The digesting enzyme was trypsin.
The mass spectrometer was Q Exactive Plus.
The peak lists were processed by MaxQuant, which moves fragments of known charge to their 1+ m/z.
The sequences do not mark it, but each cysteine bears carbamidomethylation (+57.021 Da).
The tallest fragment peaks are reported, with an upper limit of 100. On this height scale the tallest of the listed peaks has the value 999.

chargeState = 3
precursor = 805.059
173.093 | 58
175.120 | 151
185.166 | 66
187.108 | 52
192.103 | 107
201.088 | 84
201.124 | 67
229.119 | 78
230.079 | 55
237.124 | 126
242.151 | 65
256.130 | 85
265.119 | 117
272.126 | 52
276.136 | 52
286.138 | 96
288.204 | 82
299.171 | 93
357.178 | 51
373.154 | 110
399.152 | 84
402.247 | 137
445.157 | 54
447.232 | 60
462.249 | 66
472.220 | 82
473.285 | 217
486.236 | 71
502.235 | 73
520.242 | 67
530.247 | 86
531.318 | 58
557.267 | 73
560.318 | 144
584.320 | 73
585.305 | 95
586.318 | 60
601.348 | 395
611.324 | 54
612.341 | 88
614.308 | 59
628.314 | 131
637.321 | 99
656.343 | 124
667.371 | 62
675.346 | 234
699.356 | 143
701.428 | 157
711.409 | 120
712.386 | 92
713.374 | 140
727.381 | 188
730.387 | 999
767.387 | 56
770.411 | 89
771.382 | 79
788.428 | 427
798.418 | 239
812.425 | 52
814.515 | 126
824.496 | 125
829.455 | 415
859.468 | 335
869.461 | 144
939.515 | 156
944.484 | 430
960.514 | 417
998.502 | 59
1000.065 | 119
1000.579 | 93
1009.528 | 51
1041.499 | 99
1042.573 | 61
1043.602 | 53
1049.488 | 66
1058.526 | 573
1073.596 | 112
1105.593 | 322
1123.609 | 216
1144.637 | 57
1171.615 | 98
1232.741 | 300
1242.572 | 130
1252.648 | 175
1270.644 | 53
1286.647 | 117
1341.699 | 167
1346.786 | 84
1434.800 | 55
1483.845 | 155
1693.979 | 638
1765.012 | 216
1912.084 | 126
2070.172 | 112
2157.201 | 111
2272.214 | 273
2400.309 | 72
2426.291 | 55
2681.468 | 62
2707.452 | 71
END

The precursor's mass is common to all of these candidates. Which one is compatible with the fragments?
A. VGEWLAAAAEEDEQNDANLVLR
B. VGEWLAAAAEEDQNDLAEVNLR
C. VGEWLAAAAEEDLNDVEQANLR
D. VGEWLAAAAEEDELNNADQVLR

Result: C, VGEWLAAAAEEDLNDVEQANLR. Matched ions (b and y): 15 for A, 15 for B, 21 for C and 15 for D.

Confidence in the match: 0.99
Ions assigned: y1 at 175.12, int(AAE) at 272.13, b3 at 286.14, y2 at 288.20, int(ANL) at 299.17, int(VEQ) at 357.18, int(GEW) at 373.15, y3 at 402.25, int(AEED) at 445.16, b4 at 472.22, y4 at 473.29, int(GEWL) at 486.24, y5-NH3 at 584.32, b5 at 585.31, y10^2 at 586.32, y5 at 601.35, b6 at 656.34, y6-H2O at 712.39, b7 at 727.38, y6 at 730.39, b8 at 798.42, y7-NH3 at 812.43, y7 at 829.46, b9 at 869.46, y8 at 944.48, b10 at 998.50, y9-NH3 at 1041.50, y9 at 1058.53, y10 at 1171.62, b12 at 1242.57, y11 at 1286.65